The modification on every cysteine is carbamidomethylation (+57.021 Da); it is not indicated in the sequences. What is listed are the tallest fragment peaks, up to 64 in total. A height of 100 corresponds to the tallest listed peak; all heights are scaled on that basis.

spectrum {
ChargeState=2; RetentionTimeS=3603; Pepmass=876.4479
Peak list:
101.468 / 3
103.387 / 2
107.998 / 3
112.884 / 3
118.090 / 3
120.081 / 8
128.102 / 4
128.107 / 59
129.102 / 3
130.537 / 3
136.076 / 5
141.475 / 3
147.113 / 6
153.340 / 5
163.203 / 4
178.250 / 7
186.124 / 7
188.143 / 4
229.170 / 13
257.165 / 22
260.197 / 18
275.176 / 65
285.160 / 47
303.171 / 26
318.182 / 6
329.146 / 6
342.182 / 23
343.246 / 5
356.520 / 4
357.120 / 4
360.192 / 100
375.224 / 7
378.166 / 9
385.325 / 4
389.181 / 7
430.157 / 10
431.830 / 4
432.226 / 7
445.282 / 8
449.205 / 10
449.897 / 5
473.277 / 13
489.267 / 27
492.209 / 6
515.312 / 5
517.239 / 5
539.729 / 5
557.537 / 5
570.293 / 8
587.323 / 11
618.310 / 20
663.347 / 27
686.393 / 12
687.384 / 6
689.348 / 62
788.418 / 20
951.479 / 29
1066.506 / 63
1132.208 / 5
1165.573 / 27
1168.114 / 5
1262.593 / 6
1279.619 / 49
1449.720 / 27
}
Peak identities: 147.113 -> y1; 260.197 -> y2; 375.224 -> y3; 489.267 -> y4; 618.310 -> y5; 689.348 -> y6; 788.418 -> y7; 951.479 -> y8; 1066.506 -> y9; 1165.573 -> y10; 1279.619 -> y11; 1449.720 -> y13; 303.171 -> b2; 360.192 -> b3; 473.277 -> b4; 587.323 -> b5; 686.393 -> b6; 129.102 -> y1-H2O; 1262.593 -> y11-NH3; 285.160 -> b2-H2O; 342.182 -> b3-H2O; 570.293 -> b5-NH3; 128.107 -> a1; 275.176 -> a2; 445.282 -> a4; 318.182 -> int. FGL; 329.146 -> int. NVD; 378.166 -> int. VDY; 430.157 -> int. AEND; 432.226 -> int. FGLN; 449.205 -> int. DYVA; 492.209 -> int. NVDY; 120.081 -> F immonium; 136.076 -> Y immonium
Leading candidate: [Acetyl]-LFGLNVDYVAENDLK
Confidence in the match: 0.70

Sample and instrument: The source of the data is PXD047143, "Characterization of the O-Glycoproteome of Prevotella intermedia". Organism of origin: Prevotella intermedia ATCC 25611 = DSM 20706. Experimental condition: strain: ATCC 25611. The protease used was trypsin. The mass spectrometer used for acquisition was Orbitrap Fusion Lumos.